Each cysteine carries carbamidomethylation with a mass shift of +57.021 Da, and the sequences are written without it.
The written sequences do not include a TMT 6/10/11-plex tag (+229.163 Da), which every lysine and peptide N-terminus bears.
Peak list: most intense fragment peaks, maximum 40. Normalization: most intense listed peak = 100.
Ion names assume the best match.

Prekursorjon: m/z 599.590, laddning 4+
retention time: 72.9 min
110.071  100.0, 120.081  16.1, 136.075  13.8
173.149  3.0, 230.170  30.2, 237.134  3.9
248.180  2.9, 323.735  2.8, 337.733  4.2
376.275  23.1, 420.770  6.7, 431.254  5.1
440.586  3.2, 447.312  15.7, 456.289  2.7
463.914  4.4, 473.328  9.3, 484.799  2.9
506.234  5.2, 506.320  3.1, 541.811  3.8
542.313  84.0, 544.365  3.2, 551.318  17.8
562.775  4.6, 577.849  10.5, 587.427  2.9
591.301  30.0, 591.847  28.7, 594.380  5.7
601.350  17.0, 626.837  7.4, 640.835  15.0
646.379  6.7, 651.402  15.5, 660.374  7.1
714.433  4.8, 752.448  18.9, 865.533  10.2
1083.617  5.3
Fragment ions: 376.275 = y1, 447.312 = y2, 594.380 = y3, 651.402 = y4, 752.448 = y5, 865.533 = y6, 587.427 = b1, 337.733 = b2 2+, 591.301 = b7 2+, 640.835 = b8 2+, 420.770 = b4-H3PO4 2+, 456.289 = b5-H3PO4 2+, 484.799 = b6-H3PO4 2+, 1083.617 = b7-H3PO4, 542.313 = b7-H3PO4 2+, 591.847 = b8-H3PO4 2+, 660.374 = b9-H3PO4 2+, 237.134 = int. VH, 110.071 = Imm-H, 120.081 = Imm-F, 230.170 = intact tag
Assignment: KSPS[+79.9663]AGDVHILTGFAK
Probability: 70%
Other candidates: KS[+79.9663]PSAGDVHILTGFAK 30%
Localization is not certain.
Protein: Phosphatidylinositide phosphatase SAC2 (INPP5F, Q9Y2H2); Neutral mass: 2394.331 Da

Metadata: Source organism: Homo sapiens. Proteolysis: trypsin. Tandem mass spectra were obtained on Q Exactive.